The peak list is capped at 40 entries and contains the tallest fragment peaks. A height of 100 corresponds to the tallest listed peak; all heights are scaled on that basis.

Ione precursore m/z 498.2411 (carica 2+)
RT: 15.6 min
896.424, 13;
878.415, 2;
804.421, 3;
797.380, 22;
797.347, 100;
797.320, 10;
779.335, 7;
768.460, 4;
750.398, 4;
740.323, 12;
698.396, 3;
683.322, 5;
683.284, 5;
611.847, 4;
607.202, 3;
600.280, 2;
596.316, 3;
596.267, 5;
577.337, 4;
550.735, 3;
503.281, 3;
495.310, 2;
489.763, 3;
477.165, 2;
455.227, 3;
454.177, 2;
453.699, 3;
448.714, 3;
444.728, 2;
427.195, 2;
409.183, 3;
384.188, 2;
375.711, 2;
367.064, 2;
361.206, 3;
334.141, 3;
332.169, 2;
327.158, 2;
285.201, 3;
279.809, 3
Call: VVGGSC(cam)NFR
P(correct): 99%
Mods: carbamidomethylation on C6; Precursor error: +2.2 ppm; Matched intensity: 54%; Bond coverage: 4 of 8; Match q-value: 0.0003; Taxon: Arabidopsis thaliana; Precursor neutral mass: 994.468 Da; Order taken from the database: G4-S5, C6-R9
Peak assignments: 448.714 = y8++ | 596.267 = y4 | 740.323 = y6 | 779.335 = y7-H2O | 797.347 = y7 | 878.415 = y8-H2O | 896.424 = y8

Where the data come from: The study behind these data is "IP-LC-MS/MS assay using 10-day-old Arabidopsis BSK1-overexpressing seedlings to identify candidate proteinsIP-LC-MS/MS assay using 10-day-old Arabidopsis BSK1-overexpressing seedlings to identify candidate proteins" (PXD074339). Species sampled: Arabidopsis thaliana. Conditions of this sample: material: seedlings; time: 10 days; extract: anti-GFP immunoprecipitation. The digestion used trypsin. The measurements used timsTOF Pro as the mass spectrometer and CID for fragmentation.